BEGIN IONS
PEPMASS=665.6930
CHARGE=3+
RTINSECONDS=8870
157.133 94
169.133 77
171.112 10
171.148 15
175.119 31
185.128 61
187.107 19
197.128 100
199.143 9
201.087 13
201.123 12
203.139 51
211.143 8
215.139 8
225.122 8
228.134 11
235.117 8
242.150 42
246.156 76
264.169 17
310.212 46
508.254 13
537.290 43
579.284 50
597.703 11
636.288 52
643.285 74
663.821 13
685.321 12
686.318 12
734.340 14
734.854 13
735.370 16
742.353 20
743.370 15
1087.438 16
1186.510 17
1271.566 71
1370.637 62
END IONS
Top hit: ALGAEVFHDMAEVPVLLAL
Assignment confidence: good, 90%
Chemical formula: C92H147N21O26S | Mass error: +1.2 ppm | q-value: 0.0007 | Protein: HAD-superfamily hydrolase, subfamily IA, variant 1 (SPO3762, Q5LM01) | Taxon: Ruegeria pomeroyi | Residues the ladder does not order: A1-L2, A4-E12, V15-L17, A18-L19
Fragment annotation:
- a2, 157.133
- b2, 185.128
- y2, 203.139
- b3, 242.150
- PVL internal, 310.212
- b12(2+), 636.288
- b14(2+), 734.340
- b12, 1271.566
- b13, 1370.637

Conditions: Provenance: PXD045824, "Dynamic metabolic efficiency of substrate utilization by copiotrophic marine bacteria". The study's record names Alteromonas macleodii and Ruegeria pomeroyi DSS-3. Sample details: strain: DSS-3; material: cells; medium: acetate. Peptides were generated by digestion with trypsin. Note that the instrument was Orbitrap Fusion.